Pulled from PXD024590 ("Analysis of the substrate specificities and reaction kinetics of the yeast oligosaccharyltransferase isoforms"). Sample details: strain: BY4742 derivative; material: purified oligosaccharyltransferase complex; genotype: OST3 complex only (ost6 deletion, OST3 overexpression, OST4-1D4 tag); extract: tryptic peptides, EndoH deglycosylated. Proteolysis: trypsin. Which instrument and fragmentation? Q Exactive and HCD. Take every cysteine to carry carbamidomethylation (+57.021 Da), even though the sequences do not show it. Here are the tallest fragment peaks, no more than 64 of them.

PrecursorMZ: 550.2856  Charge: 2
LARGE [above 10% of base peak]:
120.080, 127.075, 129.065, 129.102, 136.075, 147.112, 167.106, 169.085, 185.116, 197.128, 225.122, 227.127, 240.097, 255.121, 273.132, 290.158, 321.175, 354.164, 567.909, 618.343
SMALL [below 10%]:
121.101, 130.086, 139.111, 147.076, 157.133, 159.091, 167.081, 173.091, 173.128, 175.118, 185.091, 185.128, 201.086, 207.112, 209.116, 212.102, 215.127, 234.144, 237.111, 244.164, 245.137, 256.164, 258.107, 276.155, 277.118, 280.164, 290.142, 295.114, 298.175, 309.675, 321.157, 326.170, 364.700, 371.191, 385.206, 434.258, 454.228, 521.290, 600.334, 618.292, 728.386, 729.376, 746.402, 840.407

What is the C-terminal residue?
K, that is, lysine.

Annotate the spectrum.
y1-H2O+ at 129.102, y1-NH3+ at 130.086, y1+ at 147.112, a2+ at 197.128, b2-H2O+ at 207.112, b2+ at 225.122, y2+ at 234.144, internal PSL-H2O at 280.164, internal PSL at 298.175, y6++ at 309.675, y3+ at 321.175, a3+ at 326.170, b3+ at 354.164, y7-H2O++ at 364.700, internal IEQ at 371.191, internal PSLS at 385.206, y4+ at 434.258, y5+ at 521.290, y6-H2O+ at 600.334, y6+ at 618.343, y7-H2O+ at 728.386, y7-NH3+ at 729.376, y7+ at 746.402

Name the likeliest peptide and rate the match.
(pyro)-QIEQPSLSSK (prob. 99%)

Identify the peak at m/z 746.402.
At m/z 746.402: y7+, corresponding to the last 7 residues (QPSLSSK), charge 1+.

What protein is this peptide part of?
RNA polymerase II degradation factor 1 (DEF1, P35732), residues 219 to 228.

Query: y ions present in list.
y1, y2, y3, y4, y5, y6 and y7.

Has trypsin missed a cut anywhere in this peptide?
No site was missed.